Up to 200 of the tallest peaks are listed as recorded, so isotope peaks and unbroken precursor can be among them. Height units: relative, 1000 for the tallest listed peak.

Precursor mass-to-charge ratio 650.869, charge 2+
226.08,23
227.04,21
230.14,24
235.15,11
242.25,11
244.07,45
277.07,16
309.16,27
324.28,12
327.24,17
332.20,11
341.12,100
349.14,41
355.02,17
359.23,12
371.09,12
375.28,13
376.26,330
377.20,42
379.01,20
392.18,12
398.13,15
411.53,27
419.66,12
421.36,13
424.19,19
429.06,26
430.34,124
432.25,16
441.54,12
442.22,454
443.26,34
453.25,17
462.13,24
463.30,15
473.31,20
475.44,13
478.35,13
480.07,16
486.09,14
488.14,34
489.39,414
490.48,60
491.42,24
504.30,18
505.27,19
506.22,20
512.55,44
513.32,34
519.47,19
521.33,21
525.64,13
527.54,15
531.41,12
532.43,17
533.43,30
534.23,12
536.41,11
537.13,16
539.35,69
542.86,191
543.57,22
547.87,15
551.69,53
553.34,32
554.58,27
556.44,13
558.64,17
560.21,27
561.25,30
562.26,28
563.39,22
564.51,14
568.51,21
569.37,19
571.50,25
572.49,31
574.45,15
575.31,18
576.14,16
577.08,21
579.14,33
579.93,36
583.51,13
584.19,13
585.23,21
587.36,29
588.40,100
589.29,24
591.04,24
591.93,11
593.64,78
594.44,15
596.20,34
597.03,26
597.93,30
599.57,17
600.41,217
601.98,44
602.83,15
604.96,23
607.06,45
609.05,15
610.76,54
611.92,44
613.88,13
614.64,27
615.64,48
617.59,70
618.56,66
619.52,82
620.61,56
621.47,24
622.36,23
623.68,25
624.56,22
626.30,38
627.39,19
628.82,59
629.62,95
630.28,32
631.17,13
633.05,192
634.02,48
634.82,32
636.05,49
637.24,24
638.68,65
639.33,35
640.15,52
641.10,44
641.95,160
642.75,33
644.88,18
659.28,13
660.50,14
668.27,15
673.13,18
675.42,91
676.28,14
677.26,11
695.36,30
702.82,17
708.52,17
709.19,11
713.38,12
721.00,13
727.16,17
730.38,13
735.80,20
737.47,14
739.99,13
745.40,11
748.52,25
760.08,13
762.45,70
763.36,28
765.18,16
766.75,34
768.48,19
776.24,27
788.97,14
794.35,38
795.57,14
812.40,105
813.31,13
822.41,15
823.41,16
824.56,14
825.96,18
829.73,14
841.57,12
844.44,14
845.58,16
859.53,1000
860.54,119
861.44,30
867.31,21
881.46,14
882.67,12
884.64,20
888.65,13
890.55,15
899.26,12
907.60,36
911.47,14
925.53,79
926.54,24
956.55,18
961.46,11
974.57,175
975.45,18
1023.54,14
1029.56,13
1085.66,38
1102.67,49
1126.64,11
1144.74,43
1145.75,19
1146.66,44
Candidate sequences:
#1 TPQDPSSVLK(+229.16)	99%
Formula: C54[13C]4H98N13[15N]O19
Monoisotopic mass: 1299.7237 Da
Explained intensity: 48%
Source protein: Guanine nucleotide-binding protein-like 1 (GNL1, P36915)
Position in protein: 263-272
Neutral mass: 1299.723 Da
Residues the ladder does not order: none
Fragment annotation:
- 309.16: b(3)-18
- 376.26: y(1)
- 377.20: y(1) iso1
- 430.34: y(6)^2
- 442.22: b(4)
- 443.26: b(4) iso1
- 489.39: y(2)
- 490.48: y(2) iso1
- 542.86: y(8)-18^2
- 588.40: y(3)
- 589.29: y(3) iso1
- 600.41: y(9)^2
- 626.30: b(6)
- 627.39: b(6) iso1
- 641.95: prec-18^2
- 675.42: y(4)
- 676.28: y(4) iso1
- 695.36: b(7)-18
- 762.45: y(5)
- 763.36: y(5) iso1
- 794.35: b(8)-18
- 812.40: b(8)
- 813.31: b(8) iso1
- 859.53: y(6)
- 860.54: y(6) iso1
- 925.53: b(9)
- 926.54: b(9) iso1
- 974.57: y(7)
- 975.45: y(7) iso1
- 1102.67: y(8)

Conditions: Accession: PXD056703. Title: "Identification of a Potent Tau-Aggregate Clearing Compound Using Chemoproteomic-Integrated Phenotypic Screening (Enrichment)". organism=Homo sapiens. The sample: strain: SH-SY5Y; material: cell lysate; extract: streptavidin enrichment of probe-labelled proteins. The proteins underwent trypsin digestion. Fragmentation: CID; instrument: Orbitrap Fusion Lumos. Fragments were measured at unit resolution, so match them within 0.5 m/z.